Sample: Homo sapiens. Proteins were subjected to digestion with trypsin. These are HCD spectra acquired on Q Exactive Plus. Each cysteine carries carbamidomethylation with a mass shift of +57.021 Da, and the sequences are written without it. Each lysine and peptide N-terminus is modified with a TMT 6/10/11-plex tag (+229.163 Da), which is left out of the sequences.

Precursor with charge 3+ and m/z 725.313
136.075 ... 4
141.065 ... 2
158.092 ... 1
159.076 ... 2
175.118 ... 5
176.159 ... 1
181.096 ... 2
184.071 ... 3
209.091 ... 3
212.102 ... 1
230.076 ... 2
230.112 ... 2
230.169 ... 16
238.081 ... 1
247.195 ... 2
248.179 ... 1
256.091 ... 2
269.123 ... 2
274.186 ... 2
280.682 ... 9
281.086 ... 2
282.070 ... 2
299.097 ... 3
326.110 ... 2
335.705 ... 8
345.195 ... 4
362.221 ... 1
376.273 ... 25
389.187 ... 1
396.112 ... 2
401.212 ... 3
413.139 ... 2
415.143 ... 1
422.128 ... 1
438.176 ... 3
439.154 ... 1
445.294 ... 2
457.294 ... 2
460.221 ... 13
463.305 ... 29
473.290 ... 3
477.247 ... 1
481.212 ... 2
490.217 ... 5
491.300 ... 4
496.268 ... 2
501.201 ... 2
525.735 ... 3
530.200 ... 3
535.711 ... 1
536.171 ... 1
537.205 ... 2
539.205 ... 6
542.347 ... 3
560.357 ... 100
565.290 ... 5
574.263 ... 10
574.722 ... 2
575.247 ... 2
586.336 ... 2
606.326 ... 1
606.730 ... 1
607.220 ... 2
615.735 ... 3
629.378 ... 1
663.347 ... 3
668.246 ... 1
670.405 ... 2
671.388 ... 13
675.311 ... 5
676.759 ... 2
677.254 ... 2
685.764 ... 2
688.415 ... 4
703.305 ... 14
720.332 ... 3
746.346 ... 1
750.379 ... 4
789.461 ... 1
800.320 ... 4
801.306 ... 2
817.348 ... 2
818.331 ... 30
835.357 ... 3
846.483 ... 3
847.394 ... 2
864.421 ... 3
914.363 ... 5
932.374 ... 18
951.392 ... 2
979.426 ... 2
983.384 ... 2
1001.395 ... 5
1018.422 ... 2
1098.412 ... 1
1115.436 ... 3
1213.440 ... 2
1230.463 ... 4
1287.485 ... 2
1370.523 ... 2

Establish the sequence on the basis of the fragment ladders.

Precursor (3+) at m/z 725.313: neutral mass 2172.917 Da.

y series (read from the C-terminus; start 19.018, water plus a proton):
y1 376.273: +357.255 = K(+229.16)
y2 463.305: +87.032 = S
y3 560.357: +97.052 = P
y4 688.415: +128.058 = Q
y5 789.461: +101.046 = T
y6 846.483: +57.022 = G
From the final y ion to the full peptide (MH+): 1327.44 = a gap that this step does not resolve

b series | from N-terminus | start H+ (1.007):
b1 345.195: +344.188 = D with the terminal +229.16
b2 460.221: +115.026 = D
b3 574.263: +114.042 = N
b4 703.305: +129.042 = E
b5 818.331: +115.026 = D
b6 932.374: +114.043 = N

The complement of y 846.483 lies 396.07 from b 932.374: a gap that this step does not resolve

From these steps alone: DDNEDN(396.07 Da)GTQPSK.

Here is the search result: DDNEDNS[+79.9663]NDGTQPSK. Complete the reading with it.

- S[+79.9663]ND: calculated 396.068, observed 396.07
The peptide's calculated mass is 2172.921 Da.

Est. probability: 99%
Peak identities: 141.065 [int GT-H2O] | 159.076 [int GT] | 212.102 [int TQ-H2O] | 230.076 [int DN] | 230.112 [int TQ] | 230.169 [tag ion] | 280.682 [y3^2+] | 335.705 [y4-H2O^2+] | 345.195 [b1] | 376.273 [y1] | 445.294 [y2-H2O] | 460.221 [b2] | 463.305 [y2] | 542.347 [y3-H2O] | 560.357 [y3] | 574.263 [b3] | 670.405 [y4-H2O] | 671.388 [y4-NH3] | 675.311 [a4] | 688.415 [y4] | 703.305 [b4] | 789.461 [y5] | 800.320 [b5-H2O] | 801.306 [b5-NH3] | 818.331 [b5] | 846.483 [y6] | 914.363 [b6-H2O] | 932.374 [b6] | 1001.395 [b7-H3PO4] | 1115.436 [b8-H3PO4] | 1230.463 [b9-H3PO4] | 1287.485 [b10-H3PO4]